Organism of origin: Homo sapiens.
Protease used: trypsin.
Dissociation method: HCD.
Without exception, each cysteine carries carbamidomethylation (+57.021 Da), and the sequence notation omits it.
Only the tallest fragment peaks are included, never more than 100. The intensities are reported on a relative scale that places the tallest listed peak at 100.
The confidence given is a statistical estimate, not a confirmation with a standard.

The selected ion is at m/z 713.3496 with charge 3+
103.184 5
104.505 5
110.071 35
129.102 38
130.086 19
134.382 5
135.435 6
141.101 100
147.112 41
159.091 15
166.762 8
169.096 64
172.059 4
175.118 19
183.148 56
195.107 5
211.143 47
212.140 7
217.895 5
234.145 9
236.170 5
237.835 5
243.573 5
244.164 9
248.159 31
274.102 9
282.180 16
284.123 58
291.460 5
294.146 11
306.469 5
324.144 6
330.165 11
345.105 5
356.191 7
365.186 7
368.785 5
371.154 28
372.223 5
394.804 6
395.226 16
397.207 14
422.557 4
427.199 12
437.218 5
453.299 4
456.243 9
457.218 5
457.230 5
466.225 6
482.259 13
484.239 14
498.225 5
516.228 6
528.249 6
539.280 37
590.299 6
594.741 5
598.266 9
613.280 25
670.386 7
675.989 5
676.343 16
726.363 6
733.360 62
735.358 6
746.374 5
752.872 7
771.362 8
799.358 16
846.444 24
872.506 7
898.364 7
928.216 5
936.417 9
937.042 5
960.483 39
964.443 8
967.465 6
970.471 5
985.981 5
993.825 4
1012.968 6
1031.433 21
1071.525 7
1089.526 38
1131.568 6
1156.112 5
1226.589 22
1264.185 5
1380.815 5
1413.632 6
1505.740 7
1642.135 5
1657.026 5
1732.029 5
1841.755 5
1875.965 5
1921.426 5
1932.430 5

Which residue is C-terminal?
That is lysine (K).

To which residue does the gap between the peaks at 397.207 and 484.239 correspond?
For a gap of 87.032, the match is serine (S), with residue mass 87.032.

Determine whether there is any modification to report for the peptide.
No, none.

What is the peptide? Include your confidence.
IPADSLEWHENLGHGSFTK [99%]

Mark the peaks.
H immonium 110.071, y1-H2O 129.102, y1-NH3 130.086, int PA-CO 141.101, y1 147.112, W immonium 159.091, int PA 169.096, a2 183.148, b2 211.143, y2 248.159, int ADS 274.102, b3 282.180, int PAD 284.123, int WH 324.144, y6-NH3++ 330.165, int PADS 371.154, y3 395.226, b4 397.207, a5 456.243, b5-H2O 466.225, y4 482.259, b5 484.239, y5 539.280, int PADSLE 613.280, y6 676.343, b7 726.363, y7 733.360, y13++ 771.362, y8 846.444, y9 960.483, y17++ 964.443, y18++ 1012.968, y10-H2O 1071.525, y10 1089.526, y11 1226.589

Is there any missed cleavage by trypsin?
Missed cleavages: none.

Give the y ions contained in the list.
y1, y2, y3, y4, y5, y6, y7, y8, y9, y10, y11, y13, y17 and y18.